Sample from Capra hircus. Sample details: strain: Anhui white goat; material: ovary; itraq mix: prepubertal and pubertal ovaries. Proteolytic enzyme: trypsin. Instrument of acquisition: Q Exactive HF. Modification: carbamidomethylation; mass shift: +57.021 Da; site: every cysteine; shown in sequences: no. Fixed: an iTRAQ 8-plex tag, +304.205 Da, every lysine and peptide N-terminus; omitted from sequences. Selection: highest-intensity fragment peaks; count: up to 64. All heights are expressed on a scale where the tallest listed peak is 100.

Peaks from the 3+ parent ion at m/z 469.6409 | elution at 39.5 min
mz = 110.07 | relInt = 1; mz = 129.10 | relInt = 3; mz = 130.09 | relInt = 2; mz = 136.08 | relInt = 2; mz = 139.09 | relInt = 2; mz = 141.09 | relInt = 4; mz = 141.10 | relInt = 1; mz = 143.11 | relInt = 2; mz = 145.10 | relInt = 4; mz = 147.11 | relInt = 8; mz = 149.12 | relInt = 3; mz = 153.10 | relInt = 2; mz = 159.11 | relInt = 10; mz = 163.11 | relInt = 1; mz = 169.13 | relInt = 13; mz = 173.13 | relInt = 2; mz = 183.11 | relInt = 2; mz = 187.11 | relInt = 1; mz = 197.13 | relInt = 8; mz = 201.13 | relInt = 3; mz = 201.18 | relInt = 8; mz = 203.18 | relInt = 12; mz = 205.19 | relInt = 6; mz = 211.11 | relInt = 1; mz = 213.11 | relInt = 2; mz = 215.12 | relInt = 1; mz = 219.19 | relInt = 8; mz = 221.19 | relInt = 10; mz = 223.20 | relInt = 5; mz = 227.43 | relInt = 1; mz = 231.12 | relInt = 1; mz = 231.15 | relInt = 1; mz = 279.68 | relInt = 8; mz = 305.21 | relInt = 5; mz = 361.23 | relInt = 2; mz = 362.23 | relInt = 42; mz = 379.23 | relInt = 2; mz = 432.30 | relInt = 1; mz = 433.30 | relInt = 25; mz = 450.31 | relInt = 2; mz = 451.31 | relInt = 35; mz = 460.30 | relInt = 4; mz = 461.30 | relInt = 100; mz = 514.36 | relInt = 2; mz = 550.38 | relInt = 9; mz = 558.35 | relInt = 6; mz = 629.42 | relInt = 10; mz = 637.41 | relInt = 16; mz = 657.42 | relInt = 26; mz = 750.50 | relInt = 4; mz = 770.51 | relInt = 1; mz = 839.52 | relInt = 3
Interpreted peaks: b2 (461.30), b1 (362.23), y1 (451.31), b4 (657.42), a2 (433.30), y3 (637.41), int VP-CO (169.13), a4 (629.42), y2 (550.38), int VP (197.13), b3 (558.35), y4 (750.50), b6-H2O (839.52), int SV (187.11), b5 (770.51)
Candidate: GVPVISVK - confident
Molecular formula: C51[13C]14H115N15[15N]2O16
Theoretical neutral mass: 1405.9118 Da
Share of listed intensity explained: 69%
Bond coverage: 7 of 7
Neutral mass: 1405.901 Da
Stretches of unproven order: none